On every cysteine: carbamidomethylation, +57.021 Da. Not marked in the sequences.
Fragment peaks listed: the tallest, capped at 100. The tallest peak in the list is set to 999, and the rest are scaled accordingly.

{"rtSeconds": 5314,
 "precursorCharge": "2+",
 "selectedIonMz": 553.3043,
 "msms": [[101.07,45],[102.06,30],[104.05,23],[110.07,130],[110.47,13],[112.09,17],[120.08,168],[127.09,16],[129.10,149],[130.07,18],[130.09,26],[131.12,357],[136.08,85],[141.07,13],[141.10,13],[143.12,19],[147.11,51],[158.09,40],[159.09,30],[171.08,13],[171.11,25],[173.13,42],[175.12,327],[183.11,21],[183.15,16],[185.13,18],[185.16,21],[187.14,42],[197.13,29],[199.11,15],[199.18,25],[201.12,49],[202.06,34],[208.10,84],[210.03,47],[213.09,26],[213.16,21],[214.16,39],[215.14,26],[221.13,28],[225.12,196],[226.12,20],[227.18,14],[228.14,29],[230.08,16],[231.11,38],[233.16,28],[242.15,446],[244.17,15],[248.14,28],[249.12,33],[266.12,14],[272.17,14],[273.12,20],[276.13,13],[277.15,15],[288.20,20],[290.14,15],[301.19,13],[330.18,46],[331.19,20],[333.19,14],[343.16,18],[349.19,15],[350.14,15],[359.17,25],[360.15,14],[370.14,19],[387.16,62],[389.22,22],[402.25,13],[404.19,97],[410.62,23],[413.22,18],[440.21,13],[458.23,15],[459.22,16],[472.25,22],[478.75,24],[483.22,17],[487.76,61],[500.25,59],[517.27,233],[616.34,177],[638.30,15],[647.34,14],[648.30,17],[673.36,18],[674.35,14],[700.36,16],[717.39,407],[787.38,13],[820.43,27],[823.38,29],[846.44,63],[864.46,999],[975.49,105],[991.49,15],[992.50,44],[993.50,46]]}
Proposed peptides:
* LQFTVLNDR (confidence 0.99)
Modifications: none
Formula: C49H80N14O15
Precursor mass error: +1.2 ppm
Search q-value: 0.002
Ion assignments: 864.46 is y7+ | 242.15 is b2+ | 717.39 is y6+ | 175.12 is y1+ | 517.27 is y4+ | 225.12 is b2-NH3+ | 616.34 is y5+ | 120.08 is imm. F | 975.49 is y8-NH3+ | 404.19 is y3+ | 846.44 is y7-H2O+ | 387.16 is y3-NH3+ | 487.76 is y8-H2O++ | 500.25 is y4-NH3+ | 201.12 is TV internal | 101.07 is imm. Q | 173.13 is TV-CO internal | 158.09 is y1-NH3+ | 214.16 is a2+ | 231.11 is FT-H2O internal | 249.12 is FT internal | 228.14 is LN internal | 248.14 is QF-CO internal | 221.13 is FT-CO internal | 389.22 is b3+ | 472.25 is b4-H2O+ | 185.16 is VL-CO internal | 183.11 is TV-H2O internal | 213.16 is VL internal | 273.12 is y2-NH3+ | 226.12 is b2-NH3+ iso1 | 343.16 is LND internal | 112.09 is imm. R-NH3 | 230.08 is ND internal | 700.36 is y6-NH3+ | 290.14 is y2+ | 276.13 is QF internal

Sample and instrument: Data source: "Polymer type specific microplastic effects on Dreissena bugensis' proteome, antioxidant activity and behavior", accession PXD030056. The sample was taken from Dreissena rostriformis bugensis. Experimental condition: material: digestive gland. Proteins were proteolysed with trypsin. MS used: Q Exactive HF-X.